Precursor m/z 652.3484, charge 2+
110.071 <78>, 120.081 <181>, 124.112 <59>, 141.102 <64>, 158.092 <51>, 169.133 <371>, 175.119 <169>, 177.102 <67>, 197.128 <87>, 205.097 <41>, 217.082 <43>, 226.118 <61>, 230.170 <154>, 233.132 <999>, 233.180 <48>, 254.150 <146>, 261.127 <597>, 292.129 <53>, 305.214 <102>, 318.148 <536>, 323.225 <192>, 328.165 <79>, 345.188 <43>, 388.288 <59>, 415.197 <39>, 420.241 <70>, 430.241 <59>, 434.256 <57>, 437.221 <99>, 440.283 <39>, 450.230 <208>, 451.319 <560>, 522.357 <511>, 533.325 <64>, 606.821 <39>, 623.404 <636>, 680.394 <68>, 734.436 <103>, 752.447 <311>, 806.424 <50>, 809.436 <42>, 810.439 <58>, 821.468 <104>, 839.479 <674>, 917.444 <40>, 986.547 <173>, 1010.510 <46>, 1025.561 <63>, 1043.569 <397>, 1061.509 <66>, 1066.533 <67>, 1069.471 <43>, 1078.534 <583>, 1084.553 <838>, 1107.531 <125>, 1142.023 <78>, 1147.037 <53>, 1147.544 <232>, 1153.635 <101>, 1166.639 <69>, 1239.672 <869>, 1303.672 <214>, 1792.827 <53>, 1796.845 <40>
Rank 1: M[+15.9949]IGFSETAK[+304.2071]
Estimated probability: 99%
PTMs: oxidation on M1 and a TMTpro tag on K9
Elemental formula: C51[13C]7H95N11[15N]2O18S
Precursor error: +0.6 ppm
Cleavages seen: 7 of 8
Precursor neutral mass: 1302.682 Da
Order taken from the database: M1-I2
Identified fragments: Imm-F = 120.08; internal GF-CO = 177.10; b2-CH4SO = 197.13; internal GF = 205.10; internal SE = 217.08; a2 = 233.13; b3-CH4SO = 254.15; b2 = 261.13; internal GFS = 292.13; cleaved tag = 305.21; b3 = 318.15; y5^2+ = 420.24; y1 = 451.32; y2 = 522.36; y3 = 623.40; y4-H2O = 734.44; y4 = 752.45; y5-H2O = 821.47; y5 = 839.48; y6 = 986.55; y7-H2O = 1025.56; y7 = 1043.57

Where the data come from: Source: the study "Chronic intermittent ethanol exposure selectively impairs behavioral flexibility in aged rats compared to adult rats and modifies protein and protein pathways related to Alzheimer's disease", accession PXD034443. Species of origin: Rattus norvegicus. Sample conditions: material: hippocampus; time: young adult (8 weeks old at start); tmt mix: ethanol gavage and water gavage rats; fraction: 18. Protease used: trypsin. Acquisition was done on Q Exactive HF.